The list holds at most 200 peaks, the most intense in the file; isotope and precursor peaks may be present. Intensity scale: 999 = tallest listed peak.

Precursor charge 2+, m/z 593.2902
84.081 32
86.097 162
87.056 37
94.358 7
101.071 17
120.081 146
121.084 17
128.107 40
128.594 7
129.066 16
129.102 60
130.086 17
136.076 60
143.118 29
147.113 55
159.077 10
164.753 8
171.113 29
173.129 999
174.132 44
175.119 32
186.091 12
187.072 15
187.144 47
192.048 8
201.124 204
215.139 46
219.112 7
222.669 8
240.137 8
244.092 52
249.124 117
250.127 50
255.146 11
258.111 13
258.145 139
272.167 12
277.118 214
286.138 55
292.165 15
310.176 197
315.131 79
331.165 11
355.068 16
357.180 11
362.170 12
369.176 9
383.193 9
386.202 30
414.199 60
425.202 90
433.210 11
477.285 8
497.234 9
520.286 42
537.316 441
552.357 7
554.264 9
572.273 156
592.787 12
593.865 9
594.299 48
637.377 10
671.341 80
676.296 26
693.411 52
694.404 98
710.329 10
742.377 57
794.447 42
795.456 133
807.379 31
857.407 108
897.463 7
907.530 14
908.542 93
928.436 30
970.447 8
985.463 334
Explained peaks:
  147.113 y1 +K
  310.176 y2 +Y
  425.202 y3 +D
  572.273 y4 +F
  671.341 y5 +V
  742.377 y6 +A
  857.407 y7 +D
  928.436 y8 +A
  985.463 y9 +G
  201.124 b2 +SL
  258.145 b3 +G
  129.102 y1-18
  130.086 y1-17
  292.165 y2-18
  554.264 y4-18
  240.137 b3-18
  497.234 b6-18
  173.129 a2
  101.071 internal GA-28
  129.066 internal GA
  143.118 internal LG-28
  159.077 internal AD-28
  171.113 internal LG
  187.072 internal AD
  244.092 internal GAD
  286.138 internal DAV
  315.131 internal GADA
  357.180 internal LGAD
  362.170 internal VFD
  433.210 internal DAVF
  84.081 imm(K-17)
  86.097 imm(L/I)
  120.081 imm(F)
  136.076 imm(Y)
  121.084 imm(F) M+1
  174.132 a2 M+1
Proposed peptide: SLGADAVFDYK - firm, 99%
Calculated monoisotopic mass: 1184.5714 Da | Share of listed intensity explained: 64% | Cleavages seen: 9 of 10 | Protein: Enoyl reductase (ER) domain-containing protein (BJF96_g8465, A0A2J8CT75) | Position in protein: 197-207 | Species: Verticillium dahliae | Precursor neutral mass: 1184.566 Da

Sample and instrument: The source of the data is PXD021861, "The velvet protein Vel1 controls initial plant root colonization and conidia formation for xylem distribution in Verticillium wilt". The sample is from Verticillium dahliae JR2. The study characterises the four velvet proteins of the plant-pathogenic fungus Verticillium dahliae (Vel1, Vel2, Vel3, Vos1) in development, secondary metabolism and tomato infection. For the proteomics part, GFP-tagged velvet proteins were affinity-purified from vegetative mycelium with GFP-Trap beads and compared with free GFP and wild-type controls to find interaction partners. Enzyme used for proteolysis: trypsin. MS instrument: Q Exactive HF. Fragments with a clear isotope pattern were recalculated as singly charged ions.